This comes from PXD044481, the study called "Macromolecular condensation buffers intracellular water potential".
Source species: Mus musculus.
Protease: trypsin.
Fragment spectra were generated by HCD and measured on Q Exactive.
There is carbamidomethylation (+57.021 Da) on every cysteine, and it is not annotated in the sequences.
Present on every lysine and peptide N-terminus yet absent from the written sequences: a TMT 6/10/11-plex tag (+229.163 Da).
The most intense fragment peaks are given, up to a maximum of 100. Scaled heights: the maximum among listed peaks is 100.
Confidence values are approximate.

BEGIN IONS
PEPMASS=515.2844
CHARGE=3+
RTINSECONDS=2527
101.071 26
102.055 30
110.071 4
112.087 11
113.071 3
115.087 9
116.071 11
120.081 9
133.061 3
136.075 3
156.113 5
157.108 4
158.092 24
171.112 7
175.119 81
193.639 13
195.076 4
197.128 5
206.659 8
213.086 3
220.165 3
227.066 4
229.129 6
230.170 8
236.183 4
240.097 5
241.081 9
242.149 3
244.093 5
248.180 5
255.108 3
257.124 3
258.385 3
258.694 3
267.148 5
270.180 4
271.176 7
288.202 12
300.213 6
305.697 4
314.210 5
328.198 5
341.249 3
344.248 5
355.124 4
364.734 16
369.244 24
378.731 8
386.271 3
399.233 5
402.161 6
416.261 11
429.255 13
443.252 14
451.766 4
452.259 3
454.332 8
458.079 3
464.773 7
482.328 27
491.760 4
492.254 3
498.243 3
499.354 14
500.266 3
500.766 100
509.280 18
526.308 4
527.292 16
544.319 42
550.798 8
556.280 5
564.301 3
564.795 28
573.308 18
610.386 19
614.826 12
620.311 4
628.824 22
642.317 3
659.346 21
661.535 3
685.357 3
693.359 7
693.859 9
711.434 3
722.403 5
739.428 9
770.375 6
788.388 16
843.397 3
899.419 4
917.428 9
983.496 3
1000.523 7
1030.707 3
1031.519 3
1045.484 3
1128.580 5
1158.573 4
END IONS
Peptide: RLQEEDQQLR - almost certain, 99%
Modified residues: only the fixed ones | Cleavages seen: 9 of 9 | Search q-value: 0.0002 | Source protein: Growth factor receptor-bound protein 10 (Grb10, Q60760) | Measured neutral mass: 1542.831 Da | Order not shown by the fragments: none
Identified fragments:
175.119 → y1 +R
288.202 → y2 +L
416.261 → y3 +Q
544.319 → y4 +Q
659.346 → y5 +D
788.388 → y6 +E
917.428 → y7 +E
1045.484 → y8 +Q
1158.573 → y9 +L
386.271 → b1 +R
193.639 → b1++
499.354 → b2 +L
314.210 → b3++ +Q
378.731 → b4++ +E
443.252 → b5++ +E
1000.523 → b6 +D
500.766 → b6++
1128.580 → b7 +Q
564.795 → b7++
628.824 → b8++ +Q
157.108 → y1-H2O
158.092 → y1-NH3
271.176 → y2-NH3
399.233 → y3-NH3
526.308 → y4-H2O
527.292 → y4-NH3
642.317 → y5-NH3
770.375 → y6-H2O
899.419 → y7-H2O
482.328 → b2-NH3
610.386 → b3-NH3
305.697 → b3-NH3++
739.428 → b4-NH3
983.496 → b6-NH3
491.760 → b6-H2O++
492.254 → b6-NH3++
556.280 → b7-NH3++
620.311 → b8-NH3++
509.280 → p-H2O+++
229.129 → internal QQ-CO
242.149 → internal LQ
244.093 → internal DQ
257.124 → internal QQ
101.071 → immonium Q
102.055 → immonium E
112.087 → immonium R-NH3
230.170 → intact tag